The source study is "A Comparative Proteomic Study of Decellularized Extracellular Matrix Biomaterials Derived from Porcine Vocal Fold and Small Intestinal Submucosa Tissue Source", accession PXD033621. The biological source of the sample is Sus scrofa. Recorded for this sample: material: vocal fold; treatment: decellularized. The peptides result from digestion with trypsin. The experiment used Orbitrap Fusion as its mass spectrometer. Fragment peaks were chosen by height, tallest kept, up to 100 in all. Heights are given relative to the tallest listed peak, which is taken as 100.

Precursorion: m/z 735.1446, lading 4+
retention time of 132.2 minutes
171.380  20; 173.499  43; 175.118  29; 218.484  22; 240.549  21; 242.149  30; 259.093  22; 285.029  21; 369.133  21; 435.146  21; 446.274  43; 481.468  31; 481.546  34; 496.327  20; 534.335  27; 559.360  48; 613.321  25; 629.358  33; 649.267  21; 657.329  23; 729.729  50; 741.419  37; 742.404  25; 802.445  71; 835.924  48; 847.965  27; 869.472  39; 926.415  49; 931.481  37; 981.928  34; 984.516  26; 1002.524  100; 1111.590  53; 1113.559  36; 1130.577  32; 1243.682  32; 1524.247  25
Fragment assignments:
- 175.118: y1
- 242.149: int. QL
- 259.093: int. EE
- 446.274: y4
- 559.360: y5
- 613.321: y11-H2O 2+
- 741.419: b6
- 802.445: y7
- 847.965: b15 2+
- 869.472: b7
- 931.481: y8
- 984.516: y9-H2O
- 1002.524: y9
- 1111.590: b10
- 1113.559: y10-NH3
- 1130.577: y10
- 1243.682: y11
Best hit: KLEEQLQGGQIEEVILQAENELSLAR 0.90
PTMs: none
Monoisotopic mass: 2936.5455 Da
Error: +1.3 ppm
Bonds covered: 11 of 25
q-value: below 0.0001
Neutral mass: 2936.549 Da